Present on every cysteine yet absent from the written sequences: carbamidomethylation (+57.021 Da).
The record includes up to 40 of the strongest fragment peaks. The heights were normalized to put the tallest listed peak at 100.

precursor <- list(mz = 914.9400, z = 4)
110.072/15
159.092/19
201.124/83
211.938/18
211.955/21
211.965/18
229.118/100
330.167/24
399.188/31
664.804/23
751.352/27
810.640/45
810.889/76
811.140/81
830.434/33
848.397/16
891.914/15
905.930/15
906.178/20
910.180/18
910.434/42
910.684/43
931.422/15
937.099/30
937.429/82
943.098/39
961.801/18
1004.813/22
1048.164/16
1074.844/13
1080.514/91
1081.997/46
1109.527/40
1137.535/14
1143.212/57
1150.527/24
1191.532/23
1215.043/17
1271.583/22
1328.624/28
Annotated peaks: 830.434 -> y8, 1191.532 -> y11, 1328.624 -> y12, 664.804 -> y12^2+, 1081.997 -> y20^2+, 1150.527 -> y21^2+, 1215.043 -> y22^2+, 1271.583 -> y23^2+, 1048.164 -> y28^3+, 1080.514 -> y29^3+, 1109.527 -> y30^3+, 1143.212 -> y31^3+, 229.118 -> b2, 330.167 -> b3, 399.188 -> b4-H2O, 201.124 -> a2, 910.180 -> prec-H2O^4+, 910.434 -> prec-NH3^4+, 110.072 -> imm. H, 910.684 -> prec-NH3^4+ isotope
Proposed sequence: VETSPMENLLIEHPSMSVYAVHNSCPGLSEATR picked at isotope +1 (confidence 85%); or other (confidence 15%)
Modified residues: only the fixed ones
Calculated mass: 3654.7117 Da
Intensity explained: 56%
Bonds covered: 11 of 32
Protein's organism: Homo sapiens
Neutral mass: 3655.731 Da (M+1 peak)

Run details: Sample origin: Homo sapiens. Sample details: strain: U2OS; material: cells; method: Q Exactive HF; fraction: F5. Digestion protease: trypsin. The data were collected using HCD fragmentation.